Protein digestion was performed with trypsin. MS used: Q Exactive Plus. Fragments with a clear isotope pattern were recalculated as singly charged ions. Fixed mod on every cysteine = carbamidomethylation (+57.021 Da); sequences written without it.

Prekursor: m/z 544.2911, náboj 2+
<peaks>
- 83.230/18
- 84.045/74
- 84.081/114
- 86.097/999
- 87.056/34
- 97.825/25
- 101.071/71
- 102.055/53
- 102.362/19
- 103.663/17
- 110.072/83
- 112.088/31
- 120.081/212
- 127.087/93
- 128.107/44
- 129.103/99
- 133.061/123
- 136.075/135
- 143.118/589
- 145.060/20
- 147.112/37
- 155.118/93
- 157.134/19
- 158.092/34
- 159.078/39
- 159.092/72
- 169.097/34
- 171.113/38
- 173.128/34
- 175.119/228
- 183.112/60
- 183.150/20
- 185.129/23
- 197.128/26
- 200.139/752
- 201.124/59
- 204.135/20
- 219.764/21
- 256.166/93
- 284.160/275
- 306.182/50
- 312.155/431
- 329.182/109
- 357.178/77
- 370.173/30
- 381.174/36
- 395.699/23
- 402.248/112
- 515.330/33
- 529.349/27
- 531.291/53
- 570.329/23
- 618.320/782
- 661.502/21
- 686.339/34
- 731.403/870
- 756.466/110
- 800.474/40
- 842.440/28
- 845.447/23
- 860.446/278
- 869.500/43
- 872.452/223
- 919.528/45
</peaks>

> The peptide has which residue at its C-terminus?
It is asparagine (N).

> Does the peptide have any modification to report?
Nope.

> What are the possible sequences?
LQDLSERIN
Conf.: almost certain, 98%

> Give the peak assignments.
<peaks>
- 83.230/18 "?"
- 84.045/74 "Imm-E-H2O"
- 84.081/114 "?"
- 86.097/999 "Imm-L/I"
- 87.056/34 "Imm-N"
- 97.825/25 "?"
- 101.071/71 "Imm-Q"
- 102.055/53 "Imm-E"
- 102.362/19 "?"
- 103.663/17 "?"
- 110.072/83 "?"
- 112.088/31 "Imm-R-NH3"
- 120.081/212 "?"
- 127.087/93 "?"
- 128.107/44 "?"
- 129.103/99 "?"
- 133.061/123 "y1"
- 136.075/135 "?"
- 143.118/589 "?"
- 145.060/20 "?"
- 147.112/37 "?"
- 155.118/93 "?"
- 157.134/19 "?"
- 158.092/34 "?"
- 159.078/39 "?"
- 159.092/72 "?"
- 169.097/34 "?"
- 171.113/38 "?"
- 173.128/34 "?"
- 175.119/228 "?"
- 183.112/60 "?"
- 183.150/20 "?"
- 185.129/23 "?"
- 197.128/26 "?"
- 200.139/752 "?"
- 201.124/59 "?"
- 204.135/20 "?"
- 219.764/21 "?"
- 256.166/93 "?"
- 284.160/275 "?"
- 306.182/50 "?"
- 312.155/431 "?"
- 329.182/109 "a3"
- 357.178/77 "b3"
- 370.173/30 "?"
- 381.174/36 "?"
- 395.699/23 "?"
- 402.248/112 "y3"
- 515.330/33 "?"
- 529.349/27 "?"
- 531.291/53 "y4"
- 570.329/23 "?"
- 618.320/782 "y5"
- 661.502/21 "?"
- 686.339/34 "b6"
- 731.403/870 "y6"
- 756.466/110 "?"
- 800.474/40 "?"
- 842.440/28 "b7"
- 845.447/23 "?"
- 860.446/278 "?"
- 869.500/43 "?"
- 872.452/223 "?"
- 919.528/45 "?"
</peaks>

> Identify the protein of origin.
Biofilm formation protein PslE (IPC1295_16345, A0A2R4B6J9), residues 243 to 251 (shared; other genes: 1).

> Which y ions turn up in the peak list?
y1, y3, y4, y5 and y6.